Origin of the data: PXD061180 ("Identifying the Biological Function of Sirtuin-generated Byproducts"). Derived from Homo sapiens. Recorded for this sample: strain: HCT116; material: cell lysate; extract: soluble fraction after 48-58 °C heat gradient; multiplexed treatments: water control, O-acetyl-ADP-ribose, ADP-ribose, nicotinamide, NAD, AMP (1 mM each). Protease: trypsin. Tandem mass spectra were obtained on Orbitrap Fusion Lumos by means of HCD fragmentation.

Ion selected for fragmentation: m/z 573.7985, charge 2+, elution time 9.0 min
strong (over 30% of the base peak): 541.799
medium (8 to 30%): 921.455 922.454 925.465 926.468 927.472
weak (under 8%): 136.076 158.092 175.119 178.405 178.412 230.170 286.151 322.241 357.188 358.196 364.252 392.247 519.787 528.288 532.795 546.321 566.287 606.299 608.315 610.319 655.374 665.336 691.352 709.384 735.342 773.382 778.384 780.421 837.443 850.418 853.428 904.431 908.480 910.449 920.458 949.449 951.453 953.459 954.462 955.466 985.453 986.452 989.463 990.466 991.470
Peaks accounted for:
| m/z | ion |
|---|---|
| 175.119 | y(1) +R |
| 608.315 | y(6) |
| 392.247 | b(1) +[TMTpro]-S |
| 610.319 | b(3) +M[Oxidation]A |
| 773.382 | b(4) +Y |
| 158.092 | y(1)-NH3 |
| 286.151 | y(3)-NH3 |
| 357.188 | y(4)-NH3 |
| 691.352 | y(7)-CH4SO |
| 546.321 | b(3)-CH4SO |
| 709.384 | b(4)-CH4SO |
| 780.421 | b(5)-CH4SO |
| 837.443 | b(6)-CH4SO |
| 908.480 | b(7)-CH4SO |
| 954.462 | b(7)-H2O |
| 364.252 | a(1) |
| 541.799 | precursor-CH4SO++ |
| 136.076 | Y immonium |
| 955.466 | b(7)-H2O iso1 |
Putative peptide: [TMTpro]-SM[Oxidation]AYAGAR
Estimated probability: 85%
Competing matches: something else, 15%
Modifications: a TMTpro tag on the N-terminus and oxidation on M2
Formula: C42[13C]7H80N12[15N]2O15S
Monoisotopic mass: 1145.5824 Da
Error: +0.1 ppm
Share of listed intensity explained: 50%
Taxon: Homo sapiens
Observed mass: 1145.582 Da
Termini: one end was not made by the enzyme